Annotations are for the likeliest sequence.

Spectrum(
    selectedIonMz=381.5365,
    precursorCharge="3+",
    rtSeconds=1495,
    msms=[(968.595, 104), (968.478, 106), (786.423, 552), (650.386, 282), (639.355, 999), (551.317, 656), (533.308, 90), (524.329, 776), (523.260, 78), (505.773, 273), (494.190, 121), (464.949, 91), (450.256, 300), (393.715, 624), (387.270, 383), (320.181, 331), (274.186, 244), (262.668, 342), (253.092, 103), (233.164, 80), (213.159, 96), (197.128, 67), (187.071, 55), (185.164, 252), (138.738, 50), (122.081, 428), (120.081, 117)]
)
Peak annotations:
274.186	y2
387.270	y3
524.329	y4
262.668	y4^2
639.355	y5
320.181	y5^2
786.423	y6
393.715	y6^2
450.256	y7^2
968.478	b9
505.773	y8-H2O^2
185.164	int IV-CO
187.071	int GE
213.159	int IV
253.092	int DH
120.081	Imm-F
Leading candidate: GGELFDHIVR, 0.99
PTMs: none; Elemental formula: C51H79N15O15; Calculated mass: 1141.5880 Da; Cleavages seen: 7 of 9; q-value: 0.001; Source protein: Kinase, CAMK CAMK1 (SS50377_14591, V6LXH1); Species: Spironucleus salmonicida; Observed mass: 1141.588 Da; Order taken from the database: G1-E3

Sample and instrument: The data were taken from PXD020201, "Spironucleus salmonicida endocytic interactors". The sample originates from Spironucleus salmonicida. The study looks at the endocytic system of Giardia lamblia and related metamonads, including clathrin heavy chain (CHC) and light chain across lineages. For Spironucleus salmonicida, HA-tagged CHC interactors were identified by native (non-cross-linked) co-immunoprecipitation, with co-IPs from non-transgenic wild-type parasites as controls. Experimental condition: extract: native anti-HA co-immunoprecipitation eluate. The digesting enzyme was trypsin. Instrument for these spectra: Orbitrap Fusion Lumos.